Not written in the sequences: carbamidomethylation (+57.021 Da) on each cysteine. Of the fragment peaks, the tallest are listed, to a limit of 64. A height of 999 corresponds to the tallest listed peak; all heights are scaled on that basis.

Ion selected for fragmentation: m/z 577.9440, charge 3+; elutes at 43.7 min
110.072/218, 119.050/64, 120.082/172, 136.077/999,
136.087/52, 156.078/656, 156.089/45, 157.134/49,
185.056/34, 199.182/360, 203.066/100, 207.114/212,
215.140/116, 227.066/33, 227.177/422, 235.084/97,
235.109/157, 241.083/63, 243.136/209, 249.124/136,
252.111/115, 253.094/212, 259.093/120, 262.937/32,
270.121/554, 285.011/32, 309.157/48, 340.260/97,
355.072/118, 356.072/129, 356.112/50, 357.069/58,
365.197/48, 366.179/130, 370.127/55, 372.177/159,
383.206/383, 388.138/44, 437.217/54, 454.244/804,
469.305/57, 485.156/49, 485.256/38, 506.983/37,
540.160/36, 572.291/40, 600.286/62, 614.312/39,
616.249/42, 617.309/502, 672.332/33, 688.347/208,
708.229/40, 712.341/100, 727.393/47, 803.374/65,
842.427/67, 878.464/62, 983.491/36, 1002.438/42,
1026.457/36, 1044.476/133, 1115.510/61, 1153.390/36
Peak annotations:
110.072,immonium H
136.077,immonium Y
156.078,y1
185.056,internal DS-H2O
199.182,a2
203.066,internal DS
207.114,internal AY-CO
215.140,internal LE-CO
227.177,b2
235.109,internal AY
241.083,internal EE-H2O
243.136,internal LE
252.111,y2-H2O
253.094,y2-NH3
259.093,internal EE
270.121,y2
309.157,y5++
340.260,b3
365.197,y3-H2O
366.179,y3-NH3
370.127,internal EEE-H2O
372.177,internal LEE
383.206,y3
388.138,internal EEE
437.217,y4-NH3
454.244,y4
469.305,b4
600.286,y5-NH3
617.309,y5
688.347,y6
727.393,b6
803.374,y7
842.427,b7
1044.476,b9
1115.510,b10
Proposed sequence: LLLEEEDSDAYALNH [0.99]
Calculated monoisotopic mass: 1730.7999 Da
Share of listed intensity explained: 81%
Backbone bonds with an ion: 12 of 14
Protein: POU domain class 2-associating factor 1 (POU2AF1, Q16633)
Protein's organism: Homo sapiens
Measured neutral mass: 1730.810 Da

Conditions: Species sampled: Homo sapiens. Note that fragmentation was by HCD.